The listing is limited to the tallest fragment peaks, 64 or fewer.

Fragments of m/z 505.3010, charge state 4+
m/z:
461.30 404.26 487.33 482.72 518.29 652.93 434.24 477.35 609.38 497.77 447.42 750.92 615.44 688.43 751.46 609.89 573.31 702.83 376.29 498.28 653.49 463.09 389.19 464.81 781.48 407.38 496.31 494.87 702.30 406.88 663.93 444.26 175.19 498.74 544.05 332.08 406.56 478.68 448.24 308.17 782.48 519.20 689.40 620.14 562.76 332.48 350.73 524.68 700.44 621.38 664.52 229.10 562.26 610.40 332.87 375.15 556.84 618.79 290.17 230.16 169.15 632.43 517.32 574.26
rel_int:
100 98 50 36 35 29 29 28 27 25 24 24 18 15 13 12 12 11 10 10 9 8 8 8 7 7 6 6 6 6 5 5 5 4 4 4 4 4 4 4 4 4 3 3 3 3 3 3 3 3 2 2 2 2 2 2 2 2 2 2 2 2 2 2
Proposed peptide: [+304.2071]-AAAPVLRPHLDALVDR
Conf.: confident
Formula: C84[13C]7H153N25[15N]2O24
Calculated mass: 2017.1757 Da
Intensity explained: 34%
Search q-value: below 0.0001
Protein: Membrane protein (KY5_4677, A0A291QE36)
Residues: 142-157
Neutral mass: 2017.175 Da
Residues the ladder does not order: L6-H9, A12-L13
Ion assignments: 482.72 (b(11)+++), 518.29 (b(3) or y(9)++), 652.93 (y(11)++), 609.38 (b(9)++), 447.42 (b(2)), 750.92 (y(13)++), 615.44 (b(4)), 688.43 (y(6)), 573.31 (y(5)), 702.83 (y(12)++), 376.29 (b(1)), 389.19 (y(3)), 175.19 (y(1)), 448.24 (b(2) M+1), 689.40 (y(6) M+1), 290.17 (y(2)), 574.26 (y(5) M+1)

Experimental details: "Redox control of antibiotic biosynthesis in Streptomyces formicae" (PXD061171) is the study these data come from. The sample analysed here came from Streptomyces formicae. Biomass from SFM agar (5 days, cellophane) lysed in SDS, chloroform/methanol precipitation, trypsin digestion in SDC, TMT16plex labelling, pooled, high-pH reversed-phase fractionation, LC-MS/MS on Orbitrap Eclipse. Experimental condition: material: whole-cell biomass; medium: SFM agar; time: 5 days growth. The protein sample was treated with trypsin for digestion. Mass spectrometer Orbitrap Eclipse, fragmentation CID. Expect fragment mass errors of up to 0.5 m/z.